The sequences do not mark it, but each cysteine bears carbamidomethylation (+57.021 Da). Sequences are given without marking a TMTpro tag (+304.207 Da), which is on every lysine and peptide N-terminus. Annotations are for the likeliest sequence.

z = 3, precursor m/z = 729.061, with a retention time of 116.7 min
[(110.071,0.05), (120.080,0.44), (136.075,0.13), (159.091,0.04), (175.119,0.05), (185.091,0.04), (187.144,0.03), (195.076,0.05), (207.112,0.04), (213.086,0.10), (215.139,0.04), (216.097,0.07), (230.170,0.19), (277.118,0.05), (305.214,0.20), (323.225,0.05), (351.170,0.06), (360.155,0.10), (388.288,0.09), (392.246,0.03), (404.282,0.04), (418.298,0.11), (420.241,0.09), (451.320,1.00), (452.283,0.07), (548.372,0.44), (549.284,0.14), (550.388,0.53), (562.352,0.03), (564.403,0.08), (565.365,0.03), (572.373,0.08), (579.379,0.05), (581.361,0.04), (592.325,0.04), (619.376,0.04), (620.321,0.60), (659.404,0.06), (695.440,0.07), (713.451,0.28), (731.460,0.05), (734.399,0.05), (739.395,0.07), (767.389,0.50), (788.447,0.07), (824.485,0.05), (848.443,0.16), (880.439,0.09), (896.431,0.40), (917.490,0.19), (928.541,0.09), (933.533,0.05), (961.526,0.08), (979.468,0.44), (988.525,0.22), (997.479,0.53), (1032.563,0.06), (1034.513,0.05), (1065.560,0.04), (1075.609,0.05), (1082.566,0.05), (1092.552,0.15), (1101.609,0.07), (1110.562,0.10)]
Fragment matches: 451.320 y1, 550.388 y2, 713.451 y3, 928.541 y5, 1075.609 y6, 420.241 b1, 549.284 b2, 620.321 b3, 767.389 b4, 896.431 b5, 997.479 b6, 1110.562 b7, 695.440 y3-H2O, 824.485 y4-NH3, 979.468 b6-H2O, 1092.552 b7-H2O, 392.246 a1, 592.325 a3, 739.395 a4, 1082.566 a7, 187.144 TI-CO internal, 215.139 TI internal, 216.097 SQ internal, 277.118 FE internal, 120.080 immonium F, 136.075 immonium Y, 305.214 cleaved tag
Possible identities:
* DEAFETIFSQYVK [firm, 99%]
Modifications: only the fixed ones
Elemental formula: C89[13C]14H155N17[15N]4O30
Monoisotopic mass: 2184.1600 Da
Backbone bonds with an ion: 11 of 12
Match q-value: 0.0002
Organism: Mus musculus
Residues the ladder does not order: S9-Q10

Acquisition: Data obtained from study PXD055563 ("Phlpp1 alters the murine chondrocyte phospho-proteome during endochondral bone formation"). Sample source (organism): Mus musculus. Experimental condition: material: chondrocytes; extract: total protein (unenriched); fraction: 07. The proteins had been digested by trypsin. Instrument of acquisition: Orbitrap Fusion Lumos.